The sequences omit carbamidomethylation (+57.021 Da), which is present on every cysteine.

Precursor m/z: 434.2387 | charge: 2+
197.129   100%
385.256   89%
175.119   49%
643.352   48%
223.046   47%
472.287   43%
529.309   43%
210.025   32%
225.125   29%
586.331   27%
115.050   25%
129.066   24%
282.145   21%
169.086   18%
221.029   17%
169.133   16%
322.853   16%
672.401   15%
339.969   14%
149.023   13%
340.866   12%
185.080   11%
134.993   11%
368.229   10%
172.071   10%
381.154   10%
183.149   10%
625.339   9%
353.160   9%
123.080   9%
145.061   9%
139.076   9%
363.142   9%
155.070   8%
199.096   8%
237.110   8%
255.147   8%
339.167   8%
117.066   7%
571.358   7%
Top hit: [-17.0265]-QIGGGSPLR, near certain
Modifications: cyclisation to pyroglutamate on the N-terminus; Calculated monoisotopic mass: 866.4610 Da; Error: +2.1 ppm; Explained intensity: 61%; Backbone bonds with an ion: 6 of 8; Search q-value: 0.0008; Source protein: Ferrochelatase (hemH, Q31S00); Residues: 63-71; Species: Synechococcus elongatus; Precursor neutral mass: 866.463 Da
Peak identities: 115.050 [internal GG], 117.066 [internal GS-CO], 145.061 [internal GS], 172.071 [internal GGG], 175.119 [y_1], 197.129 [a_2], 225.125 [b_2], 282.145 [b_3], 339.167 [b_4], 368.229 [y_3-NH3], 385.256 [y_3], 472.287 [y_4], 529.309 [y_5], 586.331 [y_6], 625.339 [y_7-H2O], 643.352 [y_7]

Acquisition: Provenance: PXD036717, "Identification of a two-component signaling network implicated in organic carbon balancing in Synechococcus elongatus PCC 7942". The sample derives from Synechococcus elongatus PCC 7942 = FACHB-805. Sample details: strain: PCC 7942; material: cells; genotype: sucrose export strain (CscB-SPS); extract: streptavidin-enriched biotinylated proteins; comparison: ManS-APEX2 bait versus parent strain without fusion. enzyme=trypsin. Instrument for these spectra: Q Exactive. These are deconvoluted peaks, so an ion of higher charge, the precursor included, can appear at its 1+ m/z.